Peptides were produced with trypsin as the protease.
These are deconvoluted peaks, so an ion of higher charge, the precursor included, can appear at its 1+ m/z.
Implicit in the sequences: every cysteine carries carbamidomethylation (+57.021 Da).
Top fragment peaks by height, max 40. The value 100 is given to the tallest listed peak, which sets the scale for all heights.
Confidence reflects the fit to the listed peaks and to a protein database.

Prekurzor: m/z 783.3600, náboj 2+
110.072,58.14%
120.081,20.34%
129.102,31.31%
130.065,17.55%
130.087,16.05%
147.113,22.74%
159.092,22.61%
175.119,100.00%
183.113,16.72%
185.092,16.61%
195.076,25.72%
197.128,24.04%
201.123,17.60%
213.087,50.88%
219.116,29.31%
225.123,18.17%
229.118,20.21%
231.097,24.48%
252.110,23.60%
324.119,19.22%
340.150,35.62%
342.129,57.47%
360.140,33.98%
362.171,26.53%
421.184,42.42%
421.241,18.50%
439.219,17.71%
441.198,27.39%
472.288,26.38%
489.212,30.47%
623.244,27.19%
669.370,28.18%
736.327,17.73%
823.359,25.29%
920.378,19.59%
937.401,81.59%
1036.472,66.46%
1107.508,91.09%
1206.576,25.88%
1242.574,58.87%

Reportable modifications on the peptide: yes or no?
None.

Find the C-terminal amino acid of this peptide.
R (arginine).

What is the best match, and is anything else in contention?
ETEVAVNSISDMDR - 99%

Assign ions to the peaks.
175.119 y1, 183.113 internal SI-H2O, 201.123 internal SI, 213.087 b2-H2O, 229.118 internal EV, 231.097 b2, 342.129 b3-H2O, 360.140 b3, 421.184 y3, 441.198 b4-H2O, 623.244 y5, 736.327 y6, 823.359 y7, 920.378 y8-NH3, 937.401 y8, 1036.472 y9, 1107.508 y10, 1206.576 y11

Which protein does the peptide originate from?
Uncharacterized protein LOC118268325 (LOC118268325, A0A9R0D3E7, Spodoptera frugiperda), residues 1284 to 1297.

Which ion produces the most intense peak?
The m/z 175.119 peak is y1, meaning the last residue (R), charge 1+.

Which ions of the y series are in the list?
y1, y3, y5, y6, y7, y8, y9, y10 and y11.

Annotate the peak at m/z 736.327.
The ion y6 gives the peak at m/z 736.327; it corresponds to the last 6 residues (ISDMDR), charge 1+.